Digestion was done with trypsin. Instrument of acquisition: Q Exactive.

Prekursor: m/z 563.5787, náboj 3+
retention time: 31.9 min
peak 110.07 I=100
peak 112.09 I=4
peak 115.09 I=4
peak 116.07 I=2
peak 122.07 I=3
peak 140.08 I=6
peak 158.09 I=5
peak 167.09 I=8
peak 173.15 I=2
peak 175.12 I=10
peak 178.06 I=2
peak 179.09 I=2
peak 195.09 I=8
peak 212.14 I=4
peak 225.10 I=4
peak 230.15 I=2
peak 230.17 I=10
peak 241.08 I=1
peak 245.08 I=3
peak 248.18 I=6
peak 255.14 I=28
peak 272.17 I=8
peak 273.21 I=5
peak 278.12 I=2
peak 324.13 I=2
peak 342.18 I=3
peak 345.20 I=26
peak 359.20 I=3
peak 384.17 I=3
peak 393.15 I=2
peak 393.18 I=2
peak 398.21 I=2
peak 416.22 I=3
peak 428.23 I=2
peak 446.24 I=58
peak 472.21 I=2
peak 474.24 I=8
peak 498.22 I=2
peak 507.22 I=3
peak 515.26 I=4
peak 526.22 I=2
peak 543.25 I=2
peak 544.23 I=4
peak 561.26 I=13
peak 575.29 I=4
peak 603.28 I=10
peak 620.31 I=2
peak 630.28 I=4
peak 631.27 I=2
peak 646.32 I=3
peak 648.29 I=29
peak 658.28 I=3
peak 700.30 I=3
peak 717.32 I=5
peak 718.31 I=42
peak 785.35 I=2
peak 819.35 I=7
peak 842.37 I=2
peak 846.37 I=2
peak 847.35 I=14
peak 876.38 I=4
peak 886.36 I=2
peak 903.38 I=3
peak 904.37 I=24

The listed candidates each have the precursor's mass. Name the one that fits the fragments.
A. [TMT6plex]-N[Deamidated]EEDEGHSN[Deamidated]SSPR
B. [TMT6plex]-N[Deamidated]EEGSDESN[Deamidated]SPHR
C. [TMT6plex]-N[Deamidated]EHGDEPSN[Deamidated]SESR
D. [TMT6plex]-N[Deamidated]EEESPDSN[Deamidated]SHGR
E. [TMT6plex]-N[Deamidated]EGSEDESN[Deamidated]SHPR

A ([TMT6plex]-N[Deamidated]EEDEGHSN[Deamidated]SSPR).

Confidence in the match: near certain, 99%
Peak labels:
* 110.07 = immonium H
* 112.09 = immonium R-NH3
* 158.09 = y1-NH3
* 167.09 = internal GH-CO
* 175.12 = y1
* 195.09 = internal GH
* 225.10 = internal HS
* 230.17 = cleaved tag
* 245.08 = internal ED
* 255.14 = y2-NH3
* 272.17 = y2
* 324.13 = internal EGH
* 342.18 = y3-NH3
* 345.20 = b1
* 359.20 = y3
* 384.17 = y7-H2O 2+
* 393.18 = y7 2+
* 428.23 = y4-H2O
* 446.24 = y4
* 474.24 = b2
* 543.25 = y5-H2O
* 544.23 = y5-NH3
* 561.26 = y5
* 575.29 = a3
* 603.28 = b3
* 630.28 = y6-H2O
* 631.27 = y6-NH3
* 648.29 = y6
* 700.30 = b4-H2O
* 718.31 = b4
* 785.35 = y7
* 819.35 = a5
* 842.37 = y8
* 847.35 = b5
* 876.38 = a6
* 886.36 = b6-H2O
* 904.37 = b6